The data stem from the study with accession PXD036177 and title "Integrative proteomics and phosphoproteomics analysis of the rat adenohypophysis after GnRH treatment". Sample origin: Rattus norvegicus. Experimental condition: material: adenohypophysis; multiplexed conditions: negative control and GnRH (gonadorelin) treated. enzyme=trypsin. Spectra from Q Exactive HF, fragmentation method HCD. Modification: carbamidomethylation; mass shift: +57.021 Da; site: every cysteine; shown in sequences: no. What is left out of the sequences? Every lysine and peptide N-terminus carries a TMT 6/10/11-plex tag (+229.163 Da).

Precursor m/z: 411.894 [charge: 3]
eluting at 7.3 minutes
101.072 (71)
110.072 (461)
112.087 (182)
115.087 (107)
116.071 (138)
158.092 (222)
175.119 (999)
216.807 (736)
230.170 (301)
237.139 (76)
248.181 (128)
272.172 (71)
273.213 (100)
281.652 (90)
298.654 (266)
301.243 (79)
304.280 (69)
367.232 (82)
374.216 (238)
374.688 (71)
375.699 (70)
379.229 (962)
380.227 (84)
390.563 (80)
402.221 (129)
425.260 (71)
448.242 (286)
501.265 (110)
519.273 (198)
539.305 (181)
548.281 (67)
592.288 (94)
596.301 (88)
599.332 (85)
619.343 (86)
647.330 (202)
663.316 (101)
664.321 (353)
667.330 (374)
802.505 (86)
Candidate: HNDVNHLR [high, 98%]
Mods: only the fixed ones
Bonds covered: 5 of 7
Source protein: 5-aminolevulinate synthase, non-specific, mitochondrial (Alas1, P13195)
Residues: 360-367
Organism: Rattus norvegicus
Observed mass: 1232.660 Da
Labelled peaks:
  175.119 y1
  110.072 imm. H
  230.170 cleaved tag
  298.654 b3^2+
  158.092 y1-NH3
  112.087 imm. R-NH3
  539.305 y4
  596.301 b3
  367.232 b1
  425.260 y3